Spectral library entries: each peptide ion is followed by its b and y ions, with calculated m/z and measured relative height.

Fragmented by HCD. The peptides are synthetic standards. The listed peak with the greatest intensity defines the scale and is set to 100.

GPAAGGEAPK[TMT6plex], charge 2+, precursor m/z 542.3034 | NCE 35
<155.081, 29> "b2"
<226.119, 49> "b3"
<297.156, 18> "b4"
<354.177, 6> "b5"
<376.276, 14> "y1"
<411.199, 3> "b6"
<473.328, 100> "y2"
<540.241, 5> "b7"
<544.366, 44> "y3"
<673.408, 13> "y4"
<730.430, 26> "y5"
<787.451, 62> "y6"
<858.488, 25> "y7"
<929.525, 9> "y8"

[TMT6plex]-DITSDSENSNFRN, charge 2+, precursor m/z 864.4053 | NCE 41
<133.061, 5> "y1"
<289.162, 6> "y2"
<345.197, 100> "b1"
<436.230, 9> "y3"
<458.281, 24> "b2"
<550.273, 4> "y4"
<559.329, 16> "b3"
<585.245, 1> "y10++"
<637.305, 7> "y5"
<646.361, 7> "b4"
<751.348, 14> "y6"
<761.388, 32> "b5"
<798.379, 1> "b12++"
<848.420, 8> "b6"
<880.391, 2> "y7"
<967.423, 31> "y8"
<977.462, 10> "b7"
<1082.450, 2> "y9"
<1091.505, 3> "b8"
<1169.482, 4> "y10"
<1270.529, 6> "y11"
<1292.580, 1> "b10"
<1383.614, 6> "y12"

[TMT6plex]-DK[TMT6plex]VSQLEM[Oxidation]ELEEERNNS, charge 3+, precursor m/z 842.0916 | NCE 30
<220.093, 2> "y2"
<334.136, 2> "y3"
<345.197, 22> "b1"
<351.731, 10> "b2++"
<401.265, 18> "b3++"
<444.781, 23> "b4++"
<490.237, 18> "y4"
<508.811, 74> "b5++"
<565.353, 63> "b6++"
<619.279, 31> "y5"
<629.874, 100> "b7++"
<702.455, 2> "b2"
<703.392, 19> "b8++"
<748.322, 22> "y6"
<767.913, 36> "b9++"
<801.523, 3> "b3"
<824.455, 17> "b10++"
<877.365, 27> "y7"
<888.555, 3> "b4"
<888.976, 12> "b11++"
<953.498, 8> "b12++"
<990.449, 20> "y8"
<1016.614, 5> "b5"
<1018.019, 3> "b13++"
<1090.539, 4> "y16++"
<1119.491, 11> "y9"
<1129.698, 3> "b6"
<1153.091, 14> "b15++"
<1258.741, 4> "b7"
<1266.527, 5> "y10"
<1395.569, 4> "y11"
<1508.653, 2> "y12"

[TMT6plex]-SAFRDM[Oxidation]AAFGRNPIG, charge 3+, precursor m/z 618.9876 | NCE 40
<189.123, 12> "y2"
<286.176, 60> "y3"
<317.202, 25> "b1"
<346.208, 38> "b4++"
<388.239, 72> "b2"
<400.219, 12> "y4"
<403.722, 100> "b5++"
<477.239, 10> "b6++"
<512.758, 8> "b7++"
<535.308, 75> "b3"
<548.276, 20> "b8++"
<613.342, 45> "y6"
<621.811, 13> "b9++"
<650.321, 18> "b10++"
<660.828, 8> "y12++"
<760.410, 68> "y7"
<806.436, 7> "b5"
<831.447, 63> "y8"
<902.484, 65> "y9"

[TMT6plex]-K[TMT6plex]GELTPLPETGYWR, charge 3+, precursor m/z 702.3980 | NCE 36
<175.119, 20> "y1"
<294.218, 3> "b1++"
<322.728, 3> "b2++"
<361.198, 3> "y2"
<387.250, 65> "b3++"
<443.792, 37> "b4++"
<454.717, 18> "y7++"
<494.316, 74> "b5++"
<524.262, 2> "y3"
<542.842, 12> "b6++"
<581.283, 6> "y4"
<587.428, 4> "b1"
<599.384, 45> "b7++"
<610.309, 1> "y10++"
<682.331, 30> "y5"
<712.432, 9> "b9++"
<762.956, 3> "b10++"
<773.492, 12> "b3"
<791.466, 8> "b11++"
<811.373, 11> "y6"
<872.998, 4> "b12++"
<886.576, 12> "b4"
<908.426, 100> "y7"
<966.038, 5> "b13++"
<987.624, 19> "b5"
<1021.510, 10> "y8"
<1118.563, 64> "y9"
<1197.761, 11> "b7"
<1219.611, 11> "y10"
<1332.695, 6> "y11"
<1461.737, 1> "y12"
<1518.759, 4> "y13"

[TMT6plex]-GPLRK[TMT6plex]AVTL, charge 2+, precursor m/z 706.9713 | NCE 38
<233.150, 9> "y2"
<287.192, 29> "b1"
<458.811, 3> "y6++"
<497.328, 19> "b3"
<505.847, 21> "b5++"
<515.353, 3> "y7++"
<541.366, 53> "b6++"
<563.879, 16> "y8++"
<590.900, 100> "b7++"
<641.424, 61> "b8++"
<653.430, 19> "b4"
<760.513, 27> "y5"
<916.614, 5> "y6"
<1126.751, 13> "y8"

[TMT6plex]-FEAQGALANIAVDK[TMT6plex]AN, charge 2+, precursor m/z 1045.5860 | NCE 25
<377.239, 18> "b1"
<506.281, 32> "b2"
<561.356, 80> "y3"
<577.318, 22> "b3"
<676.383, 28> "y4"
<705.377, 36> "b4"
<762.398, 13> "b5"
<775.451, 13> "y5"
<833.435, 29> "b6"
<846.488, 29> "y6"
<944.041, 41> "b14++"
<946.520, 34> "b7"
<959.572, 11> "y7"
<979.559, 100> "b15++"
<1017.557, 31> "b8"
<1073.615, 21> "y8"
<1131.600, 8> "b9"
<1144.652, 26> "y9"
<1244.684, 14> "b10"
<1257.736, 11> "y10"
<1315.721, 6> "b11"
<1328.774, 4> "y11"
<1385.795, 10> "y12"
<1414.789, 7> "b12"
<1513.854, 4> "y13"
<1529.816, 14> "b13"
<1584.891, 3> "y14"

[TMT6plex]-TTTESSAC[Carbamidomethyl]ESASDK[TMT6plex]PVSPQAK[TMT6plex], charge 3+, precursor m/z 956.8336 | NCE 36
<331.218, 14> "b1"
<376.276, 23> "y1"
<432.266, 9> "b2"
<447.313, 14> "y2"
<533.313, 9> "b3"
<575.371, 3> "y3"
<656.921, 100> "y8++"
<662.356, 20> "b4"
<672.424, 51> "y4"
<714.435, 6> "y9++"
<749.388, 9> "b5"
<757.951, 9> "y10++"
<759.456, 37> "y5"
<793.469, 6> "y11++"
<836.420, 11> "b6"
<836.985, 11> "y12++"
<858.525, 6> "y6"
<901.507, 3> "y13++"
<907.457, 11> "b7"
<955.577, 54> "y7"
<981.522, 6> "y14++"
<1005.988, 6> "b15++"
<1017.041, 3> "y15++"
<1055.522, 14> "b16++"
<1060.557, 6> "y16++"
<1067.488, 9> "b8"
<1099.038, 14> "b17++"
<1104.073, 9> "y17++"
<1168.594, 6> "y18++"
<1196.530, 11> "b9"
<1211.594, 6> "b19++"
<1219.118, 3> "y19++"
<1269.641, 6> "y20++"
<1283.562, 6> "b10"
<1312.835, 6> "y8"
<1354.599, 6> "b11"
<1441.631, 3> "b12"
<1556.658, 29> "b13"

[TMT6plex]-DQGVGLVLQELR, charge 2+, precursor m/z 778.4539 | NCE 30
<175.119, 55> "y1"
<288.203, 100> "y2"
<345.197, 80> "b1"
<473.256, 25> "b2"
<530.277, 18> "b3"
<629.346, 29> "b4"
<658.388, 19> "y5"
<686.367, 24> "b5"
<757.457, 39> "y6"
<799.451, 42> "b6"
<898.520, 76> "b7"
<927.562, 42> "y8"
<1011.604, 33> "b8"
<1026.631, 10> "y9"
<1083.652, 29> "y10"
<1139.662, 13> "b9"
<1211.711, 55> "y11"
<1268.705, 51> "b10"
<1381.789, 20> "b11"

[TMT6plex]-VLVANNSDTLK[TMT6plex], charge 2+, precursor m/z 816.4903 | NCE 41
<329.239, 100> "b1"
<376.276, 47> "y1"
<442.323, 90> "b2"
<489.360, 16> "y2"
<541.391, 43> "b3"
<590.407, 31> "y3"
<612.428, 18> "b4"
<705.434, 6> "y4"
<726.471, 9> "b5"
<792.466, 6> "y5"
<840.514, 4> "b6"
<906.509, 5> "y6"
<927.546, 2> "b7"
<1020.552, 5> "y7"
<1042.573, 7> "b8"
<1091.589, 8> "y8"
<1143.621, 2> "b9"
<1190.658, 3> "y9"
<1303.742, 2> "y10"

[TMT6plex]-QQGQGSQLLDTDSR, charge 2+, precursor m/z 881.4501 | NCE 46
<175.119, 22> "y1"
<262.151, 100> "y2"
<358.229, 27> "b1"
<377.178, 3> "y3"
<478.226, 17> "y4"
<486.287, 14> "b2"
<543.309, 9> "b3"
<593.253, 2> "y5"
<671.367, 8> "b4"
<706.337, 2> "y6"
<728.389, 6> "b5"
<815.421, 7> "b6"
<819.421, 1> "y7"
<943.479, 7> "b7"

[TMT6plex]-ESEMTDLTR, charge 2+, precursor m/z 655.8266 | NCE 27
<175.119, 39> "y1"
<276.167, 5> "y2"
<359.213, 18> "b1"
<389.251, 100> "y3"
<446.245, 6> "b2"
<575.287, 16> "b3"
<706.328, 10> "b4"
<736.366, 9> "y6"
<807.376, 5> "b5"
<865.408, 3> "y7"
<922.403, 69> "b6"
<952.440, 11> "y8"
<1035.487, 11> "b7"
<1136.534, 8> "b8"

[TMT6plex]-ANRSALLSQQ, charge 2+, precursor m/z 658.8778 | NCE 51
<147.076, 100> "y1"
<275.135, 4> "y2"
<301.207, 90> "b1"
<362.167, 2> "y3"
<365.214, 71> "b5++"
<415.250, 60> "b2"
<421.756, 35> "b6++"
<478.298, 10> "b7++"
<521.814, 4> "b8++"
<571.351, 17> "b3"
<658.383, 27> "b4"
<729.421, 33> "b5"
<842.505, 21> "b6"
<902.505, 6> "y8"
<955.589, 4> "b7"
<1016.548, 4> "y9"
<1042.621, 2> "b8"

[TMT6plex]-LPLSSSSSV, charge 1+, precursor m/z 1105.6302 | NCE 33
<205.118, 1> "y2"
<292.150, 2> "y3"
<343.254, 100> "b1"
<379.182, 1> "y4"
<440.307, 10> "b2"
<466.214, 1> "y5"
<553.246, 3> "y6"
<553.391, 19> "b3"
<640.423, 14> "b4"
<727.455, 7> "b5"
<763.383, 27> "y8"
<814.487, 7> "b6"
<901.519, 6> "b7"
<988.551, 4> "b8"